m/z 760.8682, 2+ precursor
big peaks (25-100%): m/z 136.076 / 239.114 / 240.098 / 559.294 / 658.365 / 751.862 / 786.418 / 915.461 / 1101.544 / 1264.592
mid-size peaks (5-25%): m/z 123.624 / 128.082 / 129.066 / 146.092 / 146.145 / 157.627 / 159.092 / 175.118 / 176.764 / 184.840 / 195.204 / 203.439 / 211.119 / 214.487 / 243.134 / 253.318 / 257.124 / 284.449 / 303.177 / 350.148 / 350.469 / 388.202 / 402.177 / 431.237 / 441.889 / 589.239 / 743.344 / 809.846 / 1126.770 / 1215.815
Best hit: QQYWEQVQQGAR (high)
Mods: none
Theoretical neutral mass: 1519.7168 Da
Mass error: +3.3 ppm
Protein: Uncharacterized protein (THSYN_26245, A0A2K8UG40)
Measured neutral mass: 1519.722 Da
Order taken from the database: G10-A11
Matched peaks: 129.07: int(GA) | 136.08: imm Y | 159.09: imm W | 175.12: y1 | 239.11: b2-H2O | 240.10: b2-NH3 | 257.12: b2 | 303.18: y3 | 350.15: int(YW) | 402.18: b3-H2O | 431.24: y4 | 559.29: y5 | 589.24: b4-NH3 | 658.37: y6 | 751.86: p-H2O(2+) | 786.42: y7 | 915.46: y8 | 1101.54: y9 | 1264.59: y10

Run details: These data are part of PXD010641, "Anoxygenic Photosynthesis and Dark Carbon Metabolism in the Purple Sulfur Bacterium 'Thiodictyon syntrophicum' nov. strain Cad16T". Organism: Candidatus Thiodictyon syntrophicum str. Cad16. Sample conditions: strain: Cad16T; genome: GCA_002813775.1; material: cells from in situ dialysis bag culture; medium: autotrophic Pfennig's medium II; setting: Lake Cadagno chemocline, in situ. Digestion: trypsin. These are HCD spectra acquired on Q Exactive.